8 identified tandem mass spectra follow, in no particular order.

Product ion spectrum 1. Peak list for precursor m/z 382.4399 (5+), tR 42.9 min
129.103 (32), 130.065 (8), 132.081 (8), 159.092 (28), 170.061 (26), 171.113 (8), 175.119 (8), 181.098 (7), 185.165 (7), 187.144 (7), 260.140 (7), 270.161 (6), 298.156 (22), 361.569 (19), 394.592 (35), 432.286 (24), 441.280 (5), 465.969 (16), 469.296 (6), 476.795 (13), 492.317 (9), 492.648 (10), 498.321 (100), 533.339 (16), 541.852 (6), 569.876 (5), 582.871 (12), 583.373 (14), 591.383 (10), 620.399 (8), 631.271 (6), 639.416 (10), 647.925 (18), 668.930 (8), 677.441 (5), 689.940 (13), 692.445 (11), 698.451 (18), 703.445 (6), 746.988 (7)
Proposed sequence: TWKPTLVILRINRAAR (confidence 90%)
Elemental formula: C87H150N28O20 | Theoretical neutral mass: 1907.1581 Da | Mass error: +2.6 ppm | Cleavages seen: 7 of 15 | Taxon: Homo sapiens
Assigned peaks:
175.119 y1
541.852 y9++
361.569 y9+++
591.383 y10++
394.592 y10+++
647.925 y11++
432.286 y11+++
698.451 y12++
465.969 y12+++
498.321 y13+++
441.280 b11+++
476.795 y8-NH3++
533.339 y9-NH3++
582.871 y10-NH3++
639.416 y11-NH3++
689.940 y12-NH3++
260.140 a2
159.092 Imm-W
583.373 y10-NH3++ isotope

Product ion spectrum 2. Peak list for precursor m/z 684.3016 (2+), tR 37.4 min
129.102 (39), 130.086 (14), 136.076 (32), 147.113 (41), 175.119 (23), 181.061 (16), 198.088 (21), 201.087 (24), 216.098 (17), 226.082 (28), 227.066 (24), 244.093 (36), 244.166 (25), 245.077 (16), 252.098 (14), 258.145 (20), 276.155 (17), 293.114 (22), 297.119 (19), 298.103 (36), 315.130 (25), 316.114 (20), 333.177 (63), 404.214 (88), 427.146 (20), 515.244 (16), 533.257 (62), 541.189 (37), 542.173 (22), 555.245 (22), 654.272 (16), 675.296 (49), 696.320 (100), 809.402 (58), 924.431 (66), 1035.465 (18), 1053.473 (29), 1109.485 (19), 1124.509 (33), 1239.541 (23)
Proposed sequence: QDAQ[Deamidated]DLYEAGEK (confidence 99%)
Elemental formula: C57H86N14O25 | Theoretical neutral mass: 1366.5889 Da | Mass error: -0.2 ppm | Cleavages seen: 11 of 11 | Taxon: Homo sapiens
Assigned peaks:
147.113 y1
276.155 y2
333.177 y3
404.214 y4
533.257 y5
696.320 y6
809.402 y7
924.431 y8
1053.473 y9
1124.509 y10
1239.541 y11
244.093 b2
315.130 b3
129.102 y1-H2O
130.086 y1-NH3
258.145 y2-H2O
515.244 y5-H2O
1035.465 y9-H2O
226.082 b2-H2O
227.066 b2-NH3
297.119 b3-H2O
298.103 b3-NH3
427.146 b4-NH3
541.189 b5-H2O
542.173 b5-NH3
654.272 b6-H2O
216.098 a2
675.296 precursor-H2O++
201.087 internal AQ[Deamidated]
245.077 internal Q[Deamidated]D
293.114 internal YE
316.114 internal DAQ[Deamidated]
136.076 Imm-Y

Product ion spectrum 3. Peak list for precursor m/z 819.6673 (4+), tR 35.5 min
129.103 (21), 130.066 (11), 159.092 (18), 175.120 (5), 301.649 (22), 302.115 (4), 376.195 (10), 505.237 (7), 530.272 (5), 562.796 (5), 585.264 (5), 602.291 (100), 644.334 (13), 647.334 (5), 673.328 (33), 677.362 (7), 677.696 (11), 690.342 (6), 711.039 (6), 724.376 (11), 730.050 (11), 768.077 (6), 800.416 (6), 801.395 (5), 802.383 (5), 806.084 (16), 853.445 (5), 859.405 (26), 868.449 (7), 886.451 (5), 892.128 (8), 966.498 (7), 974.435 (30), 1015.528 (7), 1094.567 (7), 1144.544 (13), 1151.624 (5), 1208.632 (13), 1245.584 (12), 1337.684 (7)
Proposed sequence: SGAKWTKVHELKEHNGQVTGIDWAPESNR picked at isotope +1 (confidence 90%)
Elemental formula: C143H220N44O45 | Theoretical neutral mass: 3273.6279 Da | Cleavages seen: 13 of 28 | Taxon: Homo sapiens
Assigned peaks:
175.120 y1
376.195 y3
505.237 y4
602.291 y5
301.649 y5++
673.328 y6
859.405 y7
974.435 y8
1144.544 y10
1245.584 y11
530.272 b5
562.796 b10++
644.334 b17+++
1015.528 b18++
677.362 b18+++
711.039 b19+++
1094.567 b20++
730.050 b20+++
1208.632 b22++
806.084 b22+++
585.264 y5-NH3
302.115 internal DW
159.092 Imm-W
677.696 b18+++ isotope

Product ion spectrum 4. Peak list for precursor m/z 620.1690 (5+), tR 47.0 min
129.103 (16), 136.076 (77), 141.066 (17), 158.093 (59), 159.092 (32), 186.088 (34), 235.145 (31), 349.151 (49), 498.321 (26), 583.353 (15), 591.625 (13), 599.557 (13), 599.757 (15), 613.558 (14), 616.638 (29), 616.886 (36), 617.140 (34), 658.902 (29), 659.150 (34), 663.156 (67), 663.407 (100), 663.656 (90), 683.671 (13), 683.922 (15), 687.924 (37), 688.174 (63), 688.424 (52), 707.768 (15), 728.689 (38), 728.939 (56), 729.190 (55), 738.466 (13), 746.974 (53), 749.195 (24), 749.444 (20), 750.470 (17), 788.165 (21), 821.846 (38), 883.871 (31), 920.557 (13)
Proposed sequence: NAYVWTLKGRTWKPTLVILRINRAAR (confidence 90%)
Elemental formula: C143H234N44O33 | Theoretical neutral mass: 3095.7985 Da | Mass error: +3.3 ppm | Cleavages seen: 8 of 25 | Taxon: Homo sapiens
Assigned peaks:
746.974 y13++
498.321 y13+++
707.768 y18+++
750.470 y19+++
788.165 y20+++
821.846 y21+++
883.871 y22+++
186.088 b2
349.151 b3
738.466 y13-NH3++
158.093 a2
136.076 Imm-Y
159.092 Imm-W

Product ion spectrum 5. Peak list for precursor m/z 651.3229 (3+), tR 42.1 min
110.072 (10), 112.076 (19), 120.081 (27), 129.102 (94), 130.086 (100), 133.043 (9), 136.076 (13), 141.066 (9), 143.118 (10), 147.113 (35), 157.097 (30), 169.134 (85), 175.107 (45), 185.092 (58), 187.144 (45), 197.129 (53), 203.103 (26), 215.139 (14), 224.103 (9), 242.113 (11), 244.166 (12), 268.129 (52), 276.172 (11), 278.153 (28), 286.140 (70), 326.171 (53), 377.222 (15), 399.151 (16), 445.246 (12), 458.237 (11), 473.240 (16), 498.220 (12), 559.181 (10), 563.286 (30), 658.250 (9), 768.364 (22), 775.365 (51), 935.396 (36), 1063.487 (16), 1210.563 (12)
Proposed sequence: TTTLPVEFKC[Carbamidomethyl]PDGEVMK (confidence 99%)
Elemental formula: C85H138N20O28S2 | Theoretical neutral mass: 1950.9431 Da | Mass error: +1.9 ppm | Cleavages seen: 10 of 16 | Taxon: Homo sapiens
Assigned peaks:
147.113 y1
278.153 y2
377.222 y3
563.286 y5
775.365 y7
935.396 y8
1063.487 y9
1210.563 y10
768.364 y13++
203.103 b2
129.102 y1-H2O
130.086 y1-NH3
185.092 b2-H2O
286.140 b3-H2O
175.107 a2
169.134 internal PV-CO
187.144 internal TL-CO
197.129 internal PV
215.139 internal TL
276.172 internal FK
326.171 internal PVE
399.151 internal PDGE
473.240 internal PVEF
498.220 internal PDGEV
120.081 Imm-F
133.043 Imm-C(cam)

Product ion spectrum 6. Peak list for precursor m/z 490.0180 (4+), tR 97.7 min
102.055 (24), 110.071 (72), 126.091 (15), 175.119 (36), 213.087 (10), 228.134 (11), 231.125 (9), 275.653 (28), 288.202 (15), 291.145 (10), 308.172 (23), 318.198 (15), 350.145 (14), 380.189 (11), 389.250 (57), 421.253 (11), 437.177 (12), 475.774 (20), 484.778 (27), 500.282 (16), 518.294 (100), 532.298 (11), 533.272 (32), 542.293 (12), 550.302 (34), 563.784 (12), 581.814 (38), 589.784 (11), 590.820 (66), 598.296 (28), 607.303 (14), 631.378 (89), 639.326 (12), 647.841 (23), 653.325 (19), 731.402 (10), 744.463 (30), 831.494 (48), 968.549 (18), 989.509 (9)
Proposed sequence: [Acetyl]-KHLEINPDHSIIETLR (confidence 99%)
Elemental formula: C86H141N25O27 | Theoretical neutral mass: 1956.0429 Da | Mass error: +0.0 ppm | Cleavages seen: 14 of 15 | Taxon: Homo sapiens
Assigned peaks:
175.119 y1
288.202 y2
389.250 y3
518.294 y4
631.378 y5
744.463 y6
831.494 y7
968.549 y8
484.778 y8++
542.293 y9++
590.820 y10++
647.841 y11++
308.172 b2
421.253 b3
550.302 b4
275.653 b4++
989.509 b8
563.784 b9++
607.303 b10++
500.282 y4-H2O
475.774 y8-H2O++
581.814 y10-H2O++
639.326 y11-NH3++
291.145 b2-NH3
533.272 b4-NH3
598.296 b10-H2O++
213.087 internal PD
228.134 internal IN
350.145 internal PDH
437.177 internal PDHS
102.055 Imm-E
110.071 Imm-H

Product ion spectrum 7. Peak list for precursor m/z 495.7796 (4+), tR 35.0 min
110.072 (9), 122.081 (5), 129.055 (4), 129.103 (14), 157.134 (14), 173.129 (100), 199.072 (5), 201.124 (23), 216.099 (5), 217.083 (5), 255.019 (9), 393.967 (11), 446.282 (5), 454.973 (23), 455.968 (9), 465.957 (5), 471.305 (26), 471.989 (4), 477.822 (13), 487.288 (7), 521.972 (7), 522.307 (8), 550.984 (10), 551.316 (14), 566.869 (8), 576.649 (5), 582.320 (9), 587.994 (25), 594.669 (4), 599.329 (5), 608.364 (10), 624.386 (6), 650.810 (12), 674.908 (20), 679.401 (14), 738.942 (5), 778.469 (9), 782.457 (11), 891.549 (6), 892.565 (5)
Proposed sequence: SLESSQTDLKLVAHPRAK (confidence 99%)
Elemental formula: C85H146N26O28 | Theoretical neutral mass: 1979.0800 Da | Mass error: +4.7 ppm | Cleavages seen: 12 of 17 | Taxon: Homo sapiens
Assigned peaks:
471.305 y4
608.364 y5
679.401 y6
778.469 y7
891.549 y8
446.282 y8++
566.869 y10++
624.386 y11++
674.908 y12++
738.942 y13++
782.457 y14++
521.972 y14+++
550.984 y15+++
201.124 b2
129.103 y1-H2O
173.129 a2
199.072 internal ES-H2O
216.099 internal SQ
217.083 internal ES
110.072 Imm-H
522.307 y14+++ isotope
551.316 y15+++ isotope

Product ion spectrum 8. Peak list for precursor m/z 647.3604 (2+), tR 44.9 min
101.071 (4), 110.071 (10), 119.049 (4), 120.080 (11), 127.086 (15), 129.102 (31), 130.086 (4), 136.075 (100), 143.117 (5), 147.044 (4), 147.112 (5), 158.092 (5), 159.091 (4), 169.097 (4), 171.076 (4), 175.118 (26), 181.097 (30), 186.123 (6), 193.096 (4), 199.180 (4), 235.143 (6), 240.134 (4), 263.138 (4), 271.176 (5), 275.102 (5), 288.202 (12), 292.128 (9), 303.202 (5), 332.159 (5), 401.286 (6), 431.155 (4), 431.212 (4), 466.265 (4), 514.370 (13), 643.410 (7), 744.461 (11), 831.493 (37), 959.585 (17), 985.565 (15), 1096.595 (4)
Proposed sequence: [Carbamyl]-YQKSTELLIR (confidence 99%)
Elemental formula: C57H96N16O18 | Theoretical neutral mass: 1292.7089 Da | Mass error: -2.0 ppm | Cleavages seen: 8 of 9
Assigned peaks:
175.118 y1
288.202 y2
401.286 y3
514.370 y4
643.410 y5
744.461 y6
831.493 y7
959.585 y8
158.092 y1-NH3
271.176 y2-NH3
431.212 internal STEL
101.071 Imm-Q
136.075 Imm-Y

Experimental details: Taxon: Homo sapiens. The sample was digested using trypsin. Dissociation method: HCD.